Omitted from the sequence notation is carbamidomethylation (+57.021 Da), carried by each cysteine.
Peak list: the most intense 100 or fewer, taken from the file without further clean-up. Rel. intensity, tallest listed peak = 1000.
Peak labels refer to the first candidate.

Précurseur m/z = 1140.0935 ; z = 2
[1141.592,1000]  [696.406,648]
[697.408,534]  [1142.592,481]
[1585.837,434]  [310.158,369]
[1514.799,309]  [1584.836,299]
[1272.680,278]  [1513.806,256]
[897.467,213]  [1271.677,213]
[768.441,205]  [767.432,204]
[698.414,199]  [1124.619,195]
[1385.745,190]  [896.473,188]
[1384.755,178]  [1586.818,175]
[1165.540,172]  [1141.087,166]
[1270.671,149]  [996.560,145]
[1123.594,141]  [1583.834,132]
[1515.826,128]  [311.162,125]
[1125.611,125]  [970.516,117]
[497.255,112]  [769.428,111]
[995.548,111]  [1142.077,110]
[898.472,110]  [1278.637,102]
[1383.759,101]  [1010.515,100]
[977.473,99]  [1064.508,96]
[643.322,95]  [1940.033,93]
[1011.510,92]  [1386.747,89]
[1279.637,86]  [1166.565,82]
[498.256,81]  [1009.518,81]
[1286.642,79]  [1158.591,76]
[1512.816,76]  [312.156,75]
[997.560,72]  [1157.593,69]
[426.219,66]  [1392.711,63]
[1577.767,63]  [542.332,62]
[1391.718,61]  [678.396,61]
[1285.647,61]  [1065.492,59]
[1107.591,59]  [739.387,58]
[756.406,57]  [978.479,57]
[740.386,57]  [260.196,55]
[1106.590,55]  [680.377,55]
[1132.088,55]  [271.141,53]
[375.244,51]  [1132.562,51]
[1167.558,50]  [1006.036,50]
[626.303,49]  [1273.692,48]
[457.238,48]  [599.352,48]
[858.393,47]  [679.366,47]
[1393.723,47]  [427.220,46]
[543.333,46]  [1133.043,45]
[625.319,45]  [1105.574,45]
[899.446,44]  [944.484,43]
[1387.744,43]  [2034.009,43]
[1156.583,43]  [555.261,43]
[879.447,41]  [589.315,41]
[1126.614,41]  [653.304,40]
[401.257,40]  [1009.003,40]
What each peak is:
y2	260.196
y5	542.332
y6	599.352
y7	696.406
y8	767.432
y9	896.473
y10	995.548
y11	1123.594
y12	1270.671
y13	1383.759
y14	1512.816
y15	1583.834
b3	271.141
b8	1009.518
b9	1156.583
b18²⁺	1010.515
y7-NH3	679.366
y9-NH3	879.447
y11-NH3	1106.590
b17-H2O²⁺	944.484
internal AAK[Biotin]	497.255
internal K[Biotin]AE	555.261
y5+i	543.333
y7+i	697.408
y7+2i	698.414
y11-NH3+i	1107.591
y12+i	1271.677
y12+2i	1272.680
y12+3i	1273.692
ID: AQAAK[Biotin]AELFQVEAPGPANLK 0.90
Modifications: biotinylation on K5
Elemental formula: C102H163N27O30S
Bond coverage: 13 of 19
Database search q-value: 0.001
Source protein: Endonuclease MutS2 (mutS2, Q1D4Q8)
Location: 624-643

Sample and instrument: This one is from Myxococcus xanthus. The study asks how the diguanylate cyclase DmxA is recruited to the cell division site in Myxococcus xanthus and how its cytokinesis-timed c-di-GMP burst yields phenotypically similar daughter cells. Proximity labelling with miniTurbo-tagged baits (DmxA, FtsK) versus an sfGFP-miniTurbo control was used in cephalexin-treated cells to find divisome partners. Recorded for this sample: material: cells; treatment: biotin 100 µM and cephalexin 35 µg/ml; time: 4 h; medium: 1% CTT liquid medium; extract: streptavidin enrichment of biotinylated proteins, on-bead tryptic digest. Digestion enzyme: trypsin. Spectra from Orbitrap Exploris 480, fragmentation method HCD.